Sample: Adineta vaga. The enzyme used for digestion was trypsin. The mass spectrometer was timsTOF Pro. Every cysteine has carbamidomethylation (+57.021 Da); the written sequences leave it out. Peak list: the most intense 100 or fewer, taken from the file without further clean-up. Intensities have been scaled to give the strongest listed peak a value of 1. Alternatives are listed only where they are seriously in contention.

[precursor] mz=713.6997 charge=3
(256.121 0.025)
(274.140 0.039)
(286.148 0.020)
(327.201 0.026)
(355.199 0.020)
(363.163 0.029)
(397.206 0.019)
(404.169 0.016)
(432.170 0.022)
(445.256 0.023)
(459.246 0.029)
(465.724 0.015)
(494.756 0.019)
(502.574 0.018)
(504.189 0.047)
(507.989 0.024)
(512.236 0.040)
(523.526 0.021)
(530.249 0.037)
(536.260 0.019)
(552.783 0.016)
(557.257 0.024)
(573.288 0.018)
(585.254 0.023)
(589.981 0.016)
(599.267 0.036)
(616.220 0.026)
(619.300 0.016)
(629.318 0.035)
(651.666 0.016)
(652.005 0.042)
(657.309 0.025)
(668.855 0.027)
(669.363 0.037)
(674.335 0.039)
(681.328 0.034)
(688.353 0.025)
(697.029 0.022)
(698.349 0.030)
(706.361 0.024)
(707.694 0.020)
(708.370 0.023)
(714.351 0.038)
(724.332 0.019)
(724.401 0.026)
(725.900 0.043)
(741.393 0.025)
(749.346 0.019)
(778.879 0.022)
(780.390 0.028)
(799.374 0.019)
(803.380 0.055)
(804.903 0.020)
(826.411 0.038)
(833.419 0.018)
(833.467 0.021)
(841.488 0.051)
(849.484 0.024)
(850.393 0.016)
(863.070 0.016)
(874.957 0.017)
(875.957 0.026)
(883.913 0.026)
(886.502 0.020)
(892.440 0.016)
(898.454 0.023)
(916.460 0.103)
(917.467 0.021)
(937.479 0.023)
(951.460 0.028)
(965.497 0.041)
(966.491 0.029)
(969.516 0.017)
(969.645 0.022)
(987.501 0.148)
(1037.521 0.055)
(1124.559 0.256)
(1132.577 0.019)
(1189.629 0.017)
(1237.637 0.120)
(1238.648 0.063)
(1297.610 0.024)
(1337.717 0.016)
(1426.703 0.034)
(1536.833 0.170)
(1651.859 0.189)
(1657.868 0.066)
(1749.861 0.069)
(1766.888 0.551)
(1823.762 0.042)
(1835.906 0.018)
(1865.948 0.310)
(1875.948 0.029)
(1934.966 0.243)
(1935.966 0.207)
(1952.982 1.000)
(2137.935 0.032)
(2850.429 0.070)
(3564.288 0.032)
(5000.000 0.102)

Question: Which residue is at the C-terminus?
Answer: Arginine, symbol R.

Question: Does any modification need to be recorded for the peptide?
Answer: No, nothing to report.

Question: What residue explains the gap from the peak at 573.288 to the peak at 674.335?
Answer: For a gap of 101.047, the match is threonine (T), with residue mass 101.048.

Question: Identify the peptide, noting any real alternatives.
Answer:
  SVSVDDSLVLHALETNHFR, 99%

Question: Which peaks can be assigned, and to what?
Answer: 274.14 [b3], 355.20 [b4-H2O], 459.25 [y3], 573.29 [y4], 585.25 [b6-H2O], 651.67 [y17³⁺], 657.31 [y5-NH3], 668.86 [b13²⁺], 669.36 [b13²⁺ M+1], 674.34 [y5], 707.69 [precursor-H2O³⁺], 803.38 [b8], 898.45 [y7-H2O], 916.46 [y7], 917.47 [y7 M+1], 987.50 [y8], 1124.56 [y9], 1237.64 [y10], 1238.65 [y10 M+1], 1536.83 [y13], 1651.86 [y14], 1749.86 [y15-NH3], 1766.89 [y15], 1865.95 [y16], 1934.97 [y17-H2O], 1935.97 [y17-H2O M+1], 1952.98 [y17]